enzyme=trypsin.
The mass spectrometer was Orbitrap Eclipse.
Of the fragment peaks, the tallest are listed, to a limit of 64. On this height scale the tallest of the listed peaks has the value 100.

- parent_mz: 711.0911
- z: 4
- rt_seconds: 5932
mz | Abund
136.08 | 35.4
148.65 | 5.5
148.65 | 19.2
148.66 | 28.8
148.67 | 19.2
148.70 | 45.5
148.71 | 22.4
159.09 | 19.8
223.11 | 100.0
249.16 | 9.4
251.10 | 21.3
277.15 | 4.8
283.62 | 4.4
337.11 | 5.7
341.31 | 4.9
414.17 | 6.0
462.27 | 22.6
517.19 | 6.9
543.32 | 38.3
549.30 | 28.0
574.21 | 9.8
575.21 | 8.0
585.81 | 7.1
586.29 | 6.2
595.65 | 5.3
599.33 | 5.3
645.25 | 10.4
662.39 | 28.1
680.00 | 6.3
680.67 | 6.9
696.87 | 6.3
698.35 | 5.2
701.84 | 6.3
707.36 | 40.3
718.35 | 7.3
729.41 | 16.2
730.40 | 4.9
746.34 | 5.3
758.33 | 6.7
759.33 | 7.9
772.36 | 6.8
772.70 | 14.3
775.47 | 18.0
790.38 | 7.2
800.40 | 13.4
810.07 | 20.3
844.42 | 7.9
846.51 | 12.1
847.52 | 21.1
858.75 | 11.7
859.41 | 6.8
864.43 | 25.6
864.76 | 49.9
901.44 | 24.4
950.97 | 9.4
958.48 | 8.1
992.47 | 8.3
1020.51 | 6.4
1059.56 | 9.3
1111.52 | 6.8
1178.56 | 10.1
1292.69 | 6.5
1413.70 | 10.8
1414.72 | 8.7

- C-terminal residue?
  Arginine, symbol R.

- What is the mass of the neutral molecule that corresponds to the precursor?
  Computed: 2840.335 Da. Method: (m/z − 1.00728) × 4.

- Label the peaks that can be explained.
  136.08 imm Y | 159.09 imm W | 223.11 a2+ | 249.16 int(YL-CO) | 251.10 b2+ | 277.15 int(YL) | 414.17 b3+ | 543.32 y5+ | 680.00 y17+++ | 698.35 y12-H2O++ | 707.36 y12++ | 729.41 y6+ | 772.36 y19+++ | 772.70 y19+++ iso1 | 800.40 y13++ | 810.07 y20+++ | 864.43 y21+++ | 864.76 y21+++ iso1 | 901.44 y15++ | 950.97 y16++ | 1059.56 y9+ | 1111.52 b9+ | 1413.70 y12+

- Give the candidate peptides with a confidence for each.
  {"SYYLYNHVAMWPEQSDKWPTAVR": "secure, 99%"}

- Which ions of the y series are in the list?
  y5, y6, y9, y12, y13, y15, y16, y17, y19, y20 and y21.

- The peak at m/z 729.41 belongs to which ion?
  m/z 729.41 is due to y6+, that is, the last 6 residues (WPTAVR), charge 1+.